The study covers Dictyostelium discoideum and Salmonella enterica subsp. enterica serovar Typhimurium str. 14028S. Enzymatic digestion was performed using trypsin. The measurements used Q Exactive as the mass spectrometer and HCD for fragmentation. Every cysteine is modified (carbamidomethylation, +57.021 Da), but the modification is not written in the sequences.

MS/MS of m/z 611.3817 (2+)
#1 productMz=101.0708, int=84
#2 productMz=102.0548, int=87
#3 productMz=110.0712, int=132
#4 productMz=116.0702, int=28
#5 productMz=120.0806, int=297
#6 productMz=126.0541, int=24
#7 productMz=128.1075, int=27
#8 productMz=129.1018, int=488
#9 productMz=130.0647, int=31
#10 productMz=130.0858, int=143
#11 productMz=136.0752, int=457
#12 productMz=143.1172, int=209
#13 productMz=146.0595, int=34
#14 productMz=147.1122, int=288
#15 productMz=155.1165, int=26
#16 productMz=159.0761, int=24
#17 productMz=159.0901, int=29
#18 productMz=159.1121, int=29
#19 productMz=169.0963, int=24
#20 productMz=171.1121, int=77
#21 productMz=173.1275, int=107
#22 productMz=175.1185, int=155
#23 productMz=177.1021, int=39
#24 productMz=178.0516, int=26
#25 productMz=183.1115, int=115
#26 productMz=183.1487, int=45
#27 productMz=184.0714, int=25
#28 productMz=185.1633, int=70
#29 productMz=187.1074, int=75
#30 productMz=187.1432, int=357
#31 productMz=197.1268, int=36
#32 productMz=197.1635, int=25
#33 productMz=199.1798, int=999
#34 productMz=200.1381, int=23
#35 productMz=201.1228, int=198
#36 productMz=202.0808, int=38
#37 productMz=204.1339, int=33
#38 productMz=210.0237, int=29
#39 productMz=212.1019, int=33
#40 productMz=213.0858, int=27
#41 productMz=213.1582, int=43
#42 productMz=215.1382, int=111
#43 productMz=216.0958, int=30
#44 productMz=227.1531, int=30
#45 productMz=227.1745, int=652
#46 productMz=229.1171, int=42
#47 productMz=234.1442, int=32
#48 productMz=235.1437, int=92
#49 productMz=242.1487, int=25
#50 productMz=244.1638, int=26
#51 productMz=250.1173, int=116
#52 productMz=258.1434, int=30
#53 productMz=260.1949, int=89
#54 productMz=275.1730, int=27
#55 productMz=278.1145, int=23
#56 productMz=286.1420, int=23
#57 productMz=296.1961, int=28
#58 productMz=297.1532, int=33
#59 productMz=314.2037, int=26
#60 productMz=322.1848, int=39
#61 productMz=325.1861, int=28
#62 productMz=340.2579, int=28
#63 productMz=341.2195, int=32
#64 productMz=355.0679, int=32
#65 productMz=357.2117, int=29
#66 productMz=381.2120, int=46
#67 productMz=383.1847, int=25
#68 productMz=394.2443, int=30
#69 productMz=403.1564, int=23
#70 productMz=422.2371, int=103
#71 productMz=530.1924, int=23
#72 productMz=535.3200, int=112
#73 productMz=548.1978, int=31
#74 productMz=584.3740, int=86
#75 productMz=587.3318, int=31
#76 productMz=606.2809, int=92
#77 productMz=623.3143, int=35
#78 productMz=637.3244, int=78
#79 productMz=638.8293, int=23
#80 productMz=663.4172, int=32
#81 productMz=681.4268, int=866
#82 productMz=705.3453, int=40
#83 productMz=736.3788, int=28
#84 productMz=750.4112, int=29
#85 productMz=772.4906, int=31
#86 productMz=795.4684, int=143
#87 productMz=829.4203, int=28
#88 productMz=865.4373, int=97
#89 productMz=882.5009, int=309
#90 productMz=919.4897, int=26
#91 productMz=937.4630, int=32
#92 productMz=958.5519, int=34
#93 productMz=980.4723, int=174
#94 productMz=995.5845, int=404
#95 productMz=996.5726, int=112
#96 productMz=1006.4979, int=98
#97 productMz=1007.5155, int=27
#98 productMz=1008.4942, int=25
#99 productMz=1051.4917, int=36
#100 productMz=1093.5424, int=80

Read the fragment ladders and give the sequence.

Since the precursor at m/z 611.3817 has charge 2+, its neutral mass is 1220.749 Da.

y ladder as read from the C-terminus, with water plus a proton (19.018) as the base:
y1 147.1122: +128.0944 = K
y2 260.1949: +113.0827 = L/I
y 584.3740: +324.1791 = a gap, left open
y 681.4268: +97.0528 = P
y 795.4684: +114.0416 = N
y 882.5009: +87.0325 = S
y 995.5845: +113.0836 = L/I
Gap from the last y ion to MH+: 226.17 = a gap consistent with L/I + L/I

b series, N-terminal residue first, counted from a proton (1.007):
b2 227.1745: +226.1672 = a gap consistent with L/I + L/I
b3 340.2579: +113.0834 = L/I

Sequence with mass gaps: <226.1672>LSNP<324.1791>LK. Leu and Ile weigh the same, so both are written L.

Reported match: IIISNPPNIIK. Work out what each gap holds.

Gap 226.1672 -> II (226.168)
Gap 324.1791 -> PNI (324.180)
The peptide's calculated mass is 1220.749 Da.

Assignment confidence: 99%
Assignments: 147.1122 y1, 260.1949 y2, 584.3740 y5, 681.4268 y6, 341.2195 y6++, 795.4684 y7, 882.5009 y8, 995.5845 y9, 227.1745 b2, 340.2579 b3, 129.1018 y1-H2O, 130.0858 y1-NH3, 199.1798 a2, 173.1275 IS-CO internal, 183.1115 IS-H2O internal, 184.0714 SN-H2O internal, 201.1228 IS internal, 202.0808 SN internal, 212.1019 NP internal, 296.1961 IIS-H2O internal, 314.2037 IIS internal, 325.1861 PNI internal, 422.2371 PPNI internal, 535.3200 PPNII internal